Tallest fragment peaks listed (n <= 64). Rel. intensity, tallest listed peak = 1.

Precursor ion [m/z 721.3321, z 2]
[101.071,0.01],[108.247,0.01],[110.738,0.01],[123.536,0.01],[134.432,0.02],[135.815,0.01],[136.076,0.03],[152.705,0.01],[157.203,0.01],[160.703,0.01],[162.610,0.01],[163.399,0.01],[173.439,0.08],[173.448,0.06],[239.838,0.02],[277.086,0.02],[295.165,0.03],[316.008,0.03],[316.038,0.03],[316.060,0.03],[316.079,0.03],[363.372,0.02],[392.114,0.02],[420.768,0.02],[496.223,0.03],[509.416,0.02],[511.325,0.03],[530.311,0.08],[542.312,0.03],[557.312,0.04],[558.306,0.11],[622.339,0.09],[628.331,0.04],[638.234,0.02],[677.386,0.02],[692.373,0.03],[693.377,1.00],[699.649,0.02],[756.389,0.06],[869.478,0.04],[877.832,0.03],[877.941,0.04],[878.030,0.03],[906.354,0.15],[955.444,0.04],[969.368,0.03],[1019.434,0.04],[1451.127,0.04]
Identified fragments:
| m/z | ion |
|---|---|
| 295.165 | y2 +LY |
| 277.086 | b2 +M[+15.9949]E |
| 392.114 | b3 +D |
| 906.354 | b8 |
| 1019.434 | b9 +I |
| 955.444 | b9-CH4SO |
| 101.071 | imm(Q) |
| 136.076 | imm(Y) |
Peptide: M[+15.9949]EDPKSSDIQLY
Probability: 0.90
Mods: oxidation on M1; Elemental formula: C61H96N14O24S; Error: +3.7 ppm; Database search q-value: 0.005; Protein: Inositol hexakisphosphate and diphosphoinositol-pentakisphosphate kinase 2 (PPIP5K2, O43314); Species: Homo sapiens; Observed mass: 1440.650 Da; Order not fixed by the main ion series: M1-E2, P4-D8, L11-Y12

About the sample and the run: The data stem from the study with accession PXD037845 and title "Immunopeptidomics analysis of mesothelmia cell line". The sample was prepared from Homo sapiens. No enzymatic digestion preceded the measurement of these peptides. Mass spectrometer used: Orbitrap Fusion.